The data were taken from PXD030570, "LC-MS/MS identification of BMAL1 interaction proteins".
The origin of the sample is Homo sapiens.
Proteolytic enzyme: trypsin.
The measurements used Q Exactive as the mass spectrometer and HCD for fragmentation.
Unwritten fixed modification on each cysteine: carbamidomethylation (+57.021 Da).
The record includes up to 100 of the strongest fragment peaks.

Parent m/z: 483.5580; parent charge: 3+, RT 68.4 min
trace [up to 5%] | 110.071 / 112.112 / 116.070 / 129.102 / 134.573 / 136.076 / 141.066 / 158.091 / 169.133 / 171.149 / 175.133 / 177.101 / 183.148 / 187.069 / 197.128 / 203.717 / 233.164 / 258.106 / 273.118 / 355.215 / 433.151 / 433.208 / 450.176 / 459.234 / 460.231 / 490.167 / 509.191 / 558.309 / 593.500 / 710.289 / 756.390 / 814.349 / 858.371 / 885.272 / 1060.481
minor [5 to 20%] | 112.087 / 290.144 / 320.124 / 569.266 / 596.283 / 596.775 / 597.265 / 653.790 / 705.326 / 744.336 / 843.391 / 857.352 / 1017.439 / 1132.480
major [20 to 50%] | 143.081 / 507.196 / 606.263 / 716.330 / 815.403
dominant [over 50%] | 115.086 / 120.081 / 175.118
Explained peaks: none
Best hit: no reliable match
Neutral mass: 1447.652 Da